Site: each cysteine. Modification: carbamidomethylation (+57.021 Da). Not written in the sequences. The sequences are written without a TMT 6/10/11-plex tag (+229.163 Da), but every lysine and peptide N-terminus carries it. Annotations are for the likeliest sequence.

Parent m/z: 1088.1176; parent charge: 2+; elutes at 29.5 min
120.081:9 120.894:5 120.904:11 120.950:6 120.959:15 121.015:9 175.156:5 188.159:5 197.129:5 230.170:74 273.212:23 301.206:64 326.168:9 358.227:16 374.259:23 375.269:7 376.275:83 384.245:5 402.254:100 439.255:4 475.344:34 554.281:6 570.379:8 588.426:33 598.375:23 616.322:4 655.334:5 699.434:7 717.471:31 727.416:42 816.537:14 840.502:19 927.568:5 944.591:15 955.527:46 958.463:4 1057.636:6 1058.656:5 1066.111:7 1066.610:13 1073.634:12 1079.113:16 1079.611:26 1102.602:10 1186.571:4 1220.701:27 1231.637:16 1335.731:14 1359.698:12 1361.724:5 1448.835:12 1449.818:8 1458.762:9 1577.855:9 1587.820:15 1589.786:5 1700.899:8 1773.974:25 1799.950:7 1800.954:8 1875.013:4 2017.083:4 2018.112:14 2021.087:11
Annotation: 376.275 [y1], 475.344 [y2], 588.426 [y3], 717.471 [y4], 816.537 [y5], 944.591 [y6], 1073.634 [y7], 1220.701 [y8], 1335.731 [y9], 1577.855 [y11], 1773.974 [y13], 1875.013 [y14], 301.206 [b1], 402.254 [b2], 598.375 [b4], 727.416 [b5], 840.502 [b6], 955.527 [b7], 1102.602 [b8], 1231.637 [b9], 1359.698 [b10], 1458.762 [b11], 1587.820 [b12], 1700.899 [b13], 1799.950 [b14], 927.568 [y6-NH3], 384.245 [b2-H2O], 273.212 [a1], 374.259 [a2], 570.379 [a4], 1079.113 [p-H2O 2+], 1079.611 [p-NH3 2+], 197.129 [int. PV], 326.168 [int. PVE], 439.255 [int. PVEL], 554.281 [int. PVELD], 120.081 [F immonium], 230.170 [whole tag], 1800.954 [b14 isotope]
First choice: ATPVELDFEQVELVK (confident)
Mods: only the fixed ones; Precursor mass error: -1.6 ppm; Matched intensity: 82%; Bonds covered: 13 of 14; Precursor neutral mass: 2174.221 Da; Stretches of unproven order: P3-V4

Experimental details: Sample origin: Qipengyuania flava. Sample details: strain: 21-3; genome: CP032228; material: cells; genotype: wild type; medium: 2216E marine broth in artificial seawater. enzyme=trypsin. The instrument was Q Exactive Plus, and the fragmentation method was HCD.